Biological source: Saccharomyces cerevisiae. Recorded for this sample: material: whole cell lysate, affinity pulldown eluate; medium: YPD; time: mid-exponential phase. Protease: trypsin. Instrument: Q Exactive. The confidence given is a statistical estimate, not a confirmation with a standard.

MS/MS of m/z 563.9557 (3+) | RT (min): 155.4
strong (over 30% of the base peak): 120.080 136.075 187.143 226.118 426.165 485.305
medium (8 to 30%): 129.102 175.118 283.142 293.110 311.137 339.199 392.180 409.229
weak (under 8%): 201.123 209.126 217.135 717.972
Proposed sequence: FYDLLYENFPQIK
ID confidence: 90%
Mods: none
Mass error: +0.2 ppm
Explained intensity: 78%
Bond coverage: 3 of 12
Protein match: Pantothenate kinase CAB1 (CAB1, Q04430)
Protein positions: 86-98
Measured neutral mass: 1688.845 Da
Assignments:
- Y immonium, 136.075
- F immonium, 120.080
- y4, 485.305
- b3, 426.165
- PQ internal, 226.118
- y1-18, 129.102
- a2, 283.142
- YDL internal, 392.180
- b2, 311.137